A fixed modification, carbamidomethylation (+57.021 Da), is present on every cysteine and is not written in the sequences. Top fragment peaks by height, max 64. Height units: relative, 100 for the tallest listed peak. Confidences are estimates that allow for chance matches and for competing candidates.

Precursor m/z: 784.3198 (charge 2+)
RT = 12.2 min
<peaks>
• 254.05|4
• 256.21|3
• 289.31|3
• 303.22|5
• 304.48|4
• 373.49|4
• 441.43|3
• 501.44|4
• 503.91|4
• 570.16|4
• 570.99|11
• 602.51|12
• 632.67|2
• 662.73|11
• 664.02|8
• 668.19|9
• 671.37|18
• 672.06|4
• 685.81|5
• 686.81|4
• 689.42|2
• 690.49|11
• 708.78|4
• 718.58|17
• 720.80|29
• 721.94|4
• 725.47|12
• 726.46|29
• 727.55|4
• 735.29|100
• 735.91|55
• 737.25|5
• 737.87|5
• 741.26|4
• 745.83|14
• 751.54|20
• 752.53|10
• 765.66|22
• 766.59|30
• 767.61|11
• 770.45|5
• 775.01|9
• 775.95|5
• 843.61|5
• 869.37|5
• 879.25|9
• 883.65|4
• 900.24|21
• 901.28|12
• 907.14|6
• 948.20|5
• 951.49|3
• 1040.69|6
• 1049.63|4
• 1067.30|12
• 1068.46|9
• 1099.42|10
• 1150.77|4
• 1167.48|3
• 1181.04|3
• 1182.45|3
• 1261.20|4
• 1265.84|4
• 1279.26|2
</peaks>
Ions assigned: 303.22 (y2) | 570.16 (b5-H3PO4) | 602.51 (y5) | 668.19 (b5) | 671.37 (y6-H2O or y12-H3PO4²⁺) | 689.42 (y6) | 735.29 (parent-H3PO4²⁺) | 737.25 (a6) | 879.25 (b7) | 900.24 (y8) | 901.28 (y8 iso1) | 948.20 (b8-H2O) | 1067.30 (y9) | 1068.46 (y9 iso1) | 1167.48 (b11-H3PO4) | 1182.45 (y10)
Hits:
#1 KCPDS(ph)PNSGQNQR | 99%
Calculated mass: 1566.6246 Da | Explained intensity: 35% | Backbone bonds with an ion: 6 of 12 | Residues whose order the peaks leave open: K1-P3, P6-N7, G9-N11, Q12-R13

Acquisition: Organism(s): Mus musculus. Protease used: trypsin. The spectra come from LTQ Orbitrap, and fragmentation was by CID. The fragment scans are low resolution (about ±0.5 m/z).